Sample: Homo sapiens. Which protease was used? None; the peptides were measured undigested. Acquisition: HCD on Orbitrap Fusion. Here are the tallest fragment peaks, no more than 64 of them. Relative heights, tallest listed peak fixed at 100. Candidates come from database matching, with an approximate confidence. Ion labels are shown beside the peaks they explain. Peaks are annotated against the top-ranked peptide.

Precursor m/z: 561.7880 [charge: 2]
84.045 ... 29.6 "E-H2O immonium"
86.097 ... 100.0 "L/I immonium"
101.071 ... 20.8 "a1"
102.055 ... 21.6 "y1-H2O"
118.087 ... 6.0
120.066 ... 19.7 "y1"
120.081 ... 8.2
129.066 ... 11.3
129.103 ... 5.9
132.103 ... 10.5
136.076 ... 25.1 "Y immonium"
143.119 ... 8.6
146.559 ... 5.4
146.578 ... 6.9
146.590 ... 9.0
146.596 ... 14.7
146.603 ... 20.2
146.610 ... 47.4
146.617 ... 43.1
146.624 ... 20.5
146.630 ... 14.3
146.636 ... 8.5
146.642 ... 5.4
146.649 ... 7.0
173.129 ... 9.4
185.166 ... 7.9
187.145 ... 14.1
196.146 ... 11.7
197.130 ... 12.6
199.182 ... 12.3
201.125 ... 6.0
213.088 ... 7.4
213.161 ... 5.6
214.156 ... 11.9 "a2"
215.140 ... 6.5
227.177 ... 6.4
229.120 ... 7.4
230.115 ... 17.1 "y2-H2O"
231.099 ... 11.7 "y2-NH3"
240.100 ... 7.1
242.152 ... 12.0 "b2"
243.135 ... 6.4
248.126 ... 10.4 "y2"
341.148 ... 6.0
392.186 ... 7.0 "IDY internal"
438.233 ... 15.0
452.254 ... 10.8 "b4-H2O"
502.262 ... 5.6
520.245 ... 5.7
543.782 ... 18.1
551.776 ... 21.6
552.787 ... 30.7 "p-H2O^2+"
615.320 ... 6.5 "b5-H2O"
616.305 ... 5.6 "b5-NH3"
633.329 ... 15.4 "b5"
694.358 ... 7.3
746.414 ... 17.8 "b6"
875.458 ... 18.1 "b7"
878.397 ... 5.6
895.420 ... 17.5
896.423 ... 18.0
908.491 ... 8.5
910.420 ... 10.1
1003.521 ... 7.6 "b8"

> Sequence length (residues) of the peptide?
The peptide is 9 residues long.

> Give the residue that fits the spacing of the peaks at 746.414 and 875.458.
Difference 129.044, in line with glutamate (E) (residue mass 129.043).

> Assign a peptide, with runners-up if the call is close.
{"QIIDYLEQT": "98%"}

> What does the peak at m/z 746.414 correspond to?
m/z 746.414 is identified as b6, representing the first 6 residues (QIIDYL), charge 1+.

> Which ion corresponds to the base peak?
m/z 86.097: L/I immonium, the immonium ion of leucine or isoleucine.

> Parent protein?
Ganglioside-induced differentiation-associated protein 1 (GDAP1, Q8TB36), residues 92 to 100.

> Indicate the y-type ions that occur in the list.
y1 and y2.